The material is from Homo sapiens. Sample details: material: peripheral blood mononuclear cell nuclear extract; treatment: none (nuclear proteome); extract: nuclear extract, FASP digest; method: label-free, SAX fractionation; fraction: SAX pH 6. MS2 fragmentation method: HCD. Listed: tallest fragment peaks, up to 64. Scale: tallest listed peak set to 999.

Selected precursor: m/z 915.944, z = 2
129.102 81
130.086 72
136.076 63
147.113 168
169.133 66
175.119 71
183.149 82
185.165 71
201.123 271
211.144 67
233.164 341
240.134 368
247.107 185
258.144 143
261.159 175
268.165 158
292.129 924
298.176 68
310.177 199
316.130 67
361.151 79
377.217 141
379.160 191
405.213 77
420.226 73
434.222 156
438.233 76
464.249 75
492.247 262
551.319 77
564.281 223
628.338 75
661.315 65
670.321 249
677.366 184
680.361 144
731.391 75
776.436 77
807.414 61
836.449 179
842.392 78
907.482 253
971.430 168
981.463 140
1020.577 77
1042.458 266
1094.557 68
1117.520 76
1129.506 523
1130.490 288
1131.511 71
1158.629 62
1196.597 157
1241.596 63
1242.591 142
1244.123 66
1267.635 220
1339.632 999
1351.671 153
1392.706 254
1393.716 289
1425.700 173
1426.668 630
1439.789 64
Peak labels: [(129.102, "y1-H2O"), (130.086, "y1-NH3"), (136.076, "imm. Y"), (147.113, "y1"), (183.149, "int PL-CO"), (201.123, "int IS"), (211.144, "int PL"), (233.164, "int FI-CO"), (261.159, "int FI"), (292.129, "b3"), (298.176, "int ISP"), (310.177, "y2"), (377.217, "a4"), (405.213, "b4"), (420.226, "y3-H2O"), (438.233, "y3"), (464.249, "a5"), (492.247, "b5"), (551.319, "y4"), (661.315, "y11-H2O 2+"), (670.321, "y11 2+"), (842.392, "y6"), (971.430, "y7"), (1042.458, "y8"), (1129.506, "y9"), (1131.511, "b11-H2O"), (1242.591, "y10"), (1339.632, "y11"), (1426.668, "y12")]
Putative peptide: SGFISPLSAEC(+57.02)MLQYK [99%]
Mods: carbamidomethylation on C11 | Monoisotopic mass: 1829.8692 Da | Explained intensity: 57% | Backbone bonds with an ion: 12 of 15 | From protein: Protein phosphatase 1 regulatory subunit 21 (PPP1R21, Q6ZMI0) | Precursor neutral mass: 1829.873 Da